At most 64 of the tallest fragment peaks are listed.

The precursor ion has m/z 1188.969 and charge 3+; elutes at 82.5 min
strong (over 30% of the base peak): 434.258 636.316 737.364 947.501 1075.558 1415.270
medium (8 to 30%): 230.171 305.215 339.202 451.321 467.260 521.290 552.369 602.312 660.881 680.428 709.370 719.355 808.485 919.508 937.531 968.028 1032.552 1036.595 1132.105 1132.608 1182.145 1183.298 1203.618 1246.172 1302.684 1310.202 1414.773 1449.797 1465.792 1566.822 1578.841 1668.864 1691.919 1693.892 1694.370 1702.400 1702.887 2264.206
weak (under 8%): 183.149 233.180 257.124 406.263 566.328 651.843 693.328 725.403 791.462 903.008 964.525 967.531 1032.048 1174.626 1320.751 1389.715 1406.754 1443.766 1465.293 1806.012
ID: (+304.21)-ESDTPLQQVSIEEILEEQRVEQQTK(+304.21) [99%]
Elemental formula: C140[13C]14H256N36[15N]4O55
Monoisotopic mass: 3563.8816 Da
Intensity explained: 71%
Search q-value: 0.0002
Protein's organism: Homo sapiens
Order not shown by the fragments: P5-L6, Q18-R19
Peak assignments:
* 451.321 = y1
* 552.369 = y2
* 680.428 = y3
* 808.485 = y4
* 937.531 = y5
* 1036.595 = y6
* 1320.751 = y8
* 660.881 = y8^2
* 1449.797 = y9
* 725.403 = y9^2
* 1578.841 = y10
* 1691.919 = y11
* 903.008 = y12^2
* 967.531 = y13^2
* 1032.048 = y14^2
* 1132.105 = y16^2
* 1414.773 = y21^2
* 1465.293 = y22^2
* 434.258 = b1
* 521.290 = b2
* 636.316 = b3
* 737.364 = b4
* 947.501 = b6
* 1075.558 = b7
* 1203.618 = b8
* 1302.684 = b9
* 1389.715 = b10
* 791.462 = y4-17
* 919.508 = y5-18
* 719.355 = b4-18
* 406.263 = a1
* 709.370 = a4
* 1183.298 = parent-17^3
* 257.124 = int QQ
* 339.202 = int PLQ
* 467.260 = int PLQQ
* 566.328 = int PLQQV
* 305.215 = cleaved tag
* 968.028 = y13^2+i
* 1032.552 = y14^2+i
* 1132.608 = y16^2+i

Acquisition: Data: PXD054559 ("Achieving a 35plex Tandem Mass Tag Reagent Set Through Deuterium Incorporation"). The material is from Homo sapiens. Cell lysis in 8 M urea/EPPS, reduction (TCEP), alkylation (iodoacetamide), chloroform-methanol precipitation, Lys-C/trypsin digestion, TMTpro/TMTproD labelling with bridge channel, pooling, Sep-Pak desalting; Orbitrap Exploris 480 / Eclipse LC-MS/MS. Experimental condition: material: cells. For digestion, trypsin was used. Ions fragmented via HCD.